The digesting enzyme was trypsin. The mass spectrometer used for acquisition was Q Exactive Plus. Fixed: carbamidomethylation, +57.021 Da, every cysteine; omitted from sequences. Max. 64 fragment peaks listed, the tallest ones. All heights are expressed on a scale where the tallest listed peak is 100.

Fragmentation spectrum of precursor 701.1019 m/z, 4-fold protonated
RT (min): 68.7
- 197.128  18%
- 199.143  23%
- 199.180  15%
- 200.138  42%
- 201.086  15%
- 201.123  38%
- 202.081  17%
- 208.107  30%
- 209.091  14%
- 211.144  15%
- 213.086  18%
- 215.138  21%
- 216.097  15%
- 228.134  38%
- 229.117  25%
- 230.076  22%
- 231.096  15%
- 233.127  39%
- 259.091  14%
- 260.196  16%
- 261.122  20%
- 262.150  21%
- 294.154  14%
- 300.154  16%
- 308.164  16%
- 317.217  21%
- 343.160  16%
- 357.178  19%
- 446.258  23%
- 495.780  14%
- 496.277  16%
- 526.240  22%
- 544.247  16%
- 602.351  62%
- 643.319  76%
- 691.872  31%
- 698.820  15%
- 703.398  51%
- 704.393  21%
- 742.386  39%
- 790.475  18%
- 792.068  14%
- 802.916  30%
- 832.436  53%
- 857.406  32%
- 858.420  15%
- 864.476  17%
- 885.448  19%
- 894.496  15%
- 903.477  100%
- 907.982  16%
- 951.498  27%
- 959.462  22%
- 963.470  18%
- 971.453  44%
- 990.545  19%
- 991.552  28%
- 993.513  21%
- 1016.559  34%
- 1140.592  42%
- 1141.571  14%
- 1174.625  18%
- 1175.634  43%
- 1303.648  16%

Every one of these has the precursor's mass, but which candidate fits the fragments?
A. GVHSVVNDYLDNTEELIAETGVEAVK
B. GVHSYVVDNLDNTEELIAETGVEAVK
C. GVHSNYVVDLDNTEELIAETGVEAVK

Answer: B (GVHSYVVDNLDNTEELIAETGVEAVK).

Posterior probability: 99%
Fragment annotation:
y3	317.217
y4	446.258
y6	602.351
y7	703.398
y8	832.436
y9	903.477
y10	1016.559
b3	294.154
b5	544.247
b6	643.319
b7	742.386
b8	857.406
b9	971.453
b5-H2O	526.240
b13-H2O++	698.820
int VEA	300.154
int DNL	343.160
int GVEA	357.178